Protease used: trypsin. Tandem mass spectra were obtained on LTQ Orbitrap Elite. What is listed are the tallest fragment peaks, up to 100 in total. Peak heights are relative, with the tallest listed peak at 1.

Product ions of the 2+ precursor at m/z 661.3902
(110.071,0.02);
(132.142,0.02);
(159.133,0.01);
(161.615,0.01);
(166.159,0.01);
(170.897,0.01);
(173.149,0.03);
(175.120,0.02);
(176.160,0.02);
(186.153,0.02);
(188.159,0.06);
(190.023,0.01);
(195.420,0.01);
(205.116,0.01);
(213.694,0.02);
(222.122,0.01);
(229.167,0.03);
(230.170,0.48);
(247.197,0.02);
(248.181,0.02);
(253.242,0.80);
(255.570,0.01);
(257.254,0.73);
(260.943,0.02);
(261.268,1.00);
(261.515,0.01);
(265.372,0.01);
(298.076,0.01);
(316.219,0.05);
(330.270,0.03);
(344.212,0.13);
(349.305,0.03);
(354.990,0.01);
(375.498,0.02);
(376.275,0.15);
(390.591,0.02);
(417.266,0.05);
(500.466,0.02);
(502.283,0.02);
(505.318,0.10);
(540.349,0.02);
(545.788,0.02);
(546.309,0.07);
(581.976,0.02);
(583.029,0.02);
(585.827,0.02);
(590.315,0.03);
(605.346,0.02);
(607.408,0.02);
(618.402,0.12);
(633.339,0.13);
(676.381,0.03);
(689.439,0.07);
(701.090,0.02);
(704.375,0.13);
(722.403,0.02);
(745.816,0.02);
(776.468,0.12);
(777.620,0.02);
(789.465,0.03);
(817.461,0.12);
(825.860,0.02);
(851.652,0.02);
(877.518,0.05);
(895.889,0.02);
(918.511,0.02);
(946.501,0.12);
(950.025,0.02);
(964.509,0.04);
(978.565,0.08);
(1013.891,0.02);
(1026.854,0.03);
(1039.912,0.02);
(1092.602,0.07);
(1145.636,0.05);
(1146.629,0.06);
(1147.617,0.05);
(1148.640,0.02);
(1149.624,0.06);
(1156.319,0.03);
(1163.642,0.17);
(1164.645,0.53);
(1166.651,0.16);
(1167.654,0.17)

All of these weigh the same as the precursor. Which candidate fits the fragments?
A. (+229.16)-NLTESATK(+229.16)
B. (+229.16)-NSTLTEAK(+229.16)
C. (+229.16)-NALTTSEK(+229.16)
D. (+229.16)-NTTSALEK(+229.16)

D
b and y ions matched: 4 for A, 4 for B, 6 for C and 13 for D.

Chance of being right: 99%
Annotation:
376.275 y1
505.318 y2
618.402 y3
689.439 y4
776.468 y5
877.518 y6
978.565 y7
344.212 b1
546.309 b3
633.339 b4
704.375 b5
817.461 b6
946.501 b7
316.219 a1
417.266 a2
605.346 a4
676.381 a5
789.465 a6
918.511 a7
230.170 tag ion